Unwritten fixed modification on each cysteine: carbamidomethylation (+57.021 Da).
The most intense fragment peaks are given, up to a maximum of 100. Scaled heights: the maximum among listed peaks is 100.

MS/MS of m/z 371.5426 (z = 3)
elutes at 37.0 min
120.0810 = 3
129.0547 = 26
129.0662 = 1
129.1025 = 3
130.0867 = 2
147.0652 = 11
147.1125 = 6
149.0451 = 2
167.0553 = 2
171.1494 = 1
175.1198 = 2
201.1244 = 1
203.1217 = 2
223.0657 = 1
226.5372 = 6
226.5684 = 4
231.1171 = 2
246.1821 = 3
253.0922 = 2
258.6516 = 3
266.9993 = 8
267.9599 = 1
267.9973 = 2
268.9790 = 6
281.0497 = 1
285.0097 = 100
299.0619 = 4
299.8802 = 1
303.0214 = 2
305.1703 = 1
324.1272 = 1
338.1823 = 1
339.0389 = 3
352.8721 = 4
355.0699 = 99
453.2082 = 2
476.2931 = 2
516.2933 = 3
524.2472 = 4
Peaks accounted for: y1+ +K (147.1125) | y2+ +V (246.1821) | y4+ +MV (476.2931) | b2+ +SL (201.1244) | b3+ +H (338.1823) | b4+ +D (453.2082) | b5+ +A (524.2472) | y1-H2O+ (129.1025) | y1-NH3+ (130.0867)
Call: SLHDAIMVVK - 90%
Intensity explained: 7%
Backbone bonds with an ion: 7 of 9
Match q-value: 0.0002
Measured neutral mass: 1111.606 Da
Order taken from the database: S1-L2, M7-V8

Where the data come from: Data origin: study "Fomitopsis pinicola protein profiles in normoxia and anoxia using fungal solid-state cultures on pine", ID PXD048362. The sample was sourced from Fomitopsis pinicola. Protease used: trypsin. Spectra from Orbitrap Exploris 480.